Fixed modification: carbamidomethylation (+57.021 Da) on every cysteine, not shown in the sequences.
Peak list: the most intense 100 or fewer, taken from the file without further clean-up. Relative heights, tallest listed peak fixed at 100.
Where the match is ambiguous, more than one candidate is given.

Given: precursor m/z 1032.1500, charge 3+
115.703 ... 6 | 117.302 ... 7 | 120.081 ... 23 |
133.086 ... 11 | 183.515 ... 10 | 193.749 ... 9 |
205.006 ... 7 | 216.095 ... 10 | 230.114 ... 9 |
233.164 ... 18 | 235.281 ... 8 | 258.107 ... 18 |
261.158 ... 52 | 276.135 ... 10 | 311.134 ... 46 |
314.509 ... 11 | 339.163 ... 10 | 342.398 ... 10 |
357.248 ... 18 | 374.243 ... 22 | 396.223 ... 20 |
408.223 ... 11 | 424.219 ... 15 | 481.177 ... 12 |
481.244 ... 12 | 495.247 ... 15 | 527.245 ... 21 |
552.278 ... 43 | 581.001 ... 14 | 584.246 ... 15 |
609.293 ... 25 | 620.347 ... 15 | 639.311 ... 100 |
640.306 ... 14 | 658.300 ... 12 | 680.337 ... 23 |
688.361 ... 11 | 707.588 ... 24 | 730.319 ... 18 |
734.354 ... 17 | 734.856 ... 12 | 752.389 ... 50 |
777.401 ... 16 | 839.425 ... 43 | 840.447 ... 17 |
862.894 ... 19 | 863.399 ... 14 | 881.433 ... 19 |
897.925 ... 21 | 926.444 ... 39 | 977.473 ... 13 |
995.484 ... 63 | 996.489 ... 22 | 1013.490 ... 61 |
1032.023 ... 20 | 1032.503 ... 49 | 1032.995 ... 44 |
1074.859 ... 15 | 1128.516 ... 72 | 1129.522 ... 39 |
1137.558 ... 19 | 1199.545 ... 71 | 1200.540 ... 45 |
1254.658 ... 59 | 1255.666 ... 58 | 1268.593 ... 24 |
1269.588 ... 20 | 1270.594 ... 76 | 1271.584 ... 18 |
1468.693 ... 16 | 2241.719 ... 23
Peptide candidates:
1. FLLYTNENPNNFQEVAADSSSISGSNFK as its M+1 isotope, probability 80%
Precursor neutral mass: 3093.428 Da (M+1 peak)
Explained peaks:
y6 639.31
y13 1270.59
y11 1128.52
y12 1199.55
b8 995.48
y10 1013.49
b2 261.16
b6 752.39
y12 isotope 1200.54
y5 552.28
y8 839.43
y11 isotope 1129.52
y9 926.44
imm F 120.08
b3 374.24
b8 isotope 996.49
b7 881.43
a2 233.16
internal-QE 258.11
y4 495.25
b5-H2O 620.35
b8-H2O 977.47
y3 408.22
internal-FQ 276.14
internal-QE-CO 230.11

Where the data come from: organism=Homo sapiens. enzyme=trypsin. Fragmentation mode: HCD.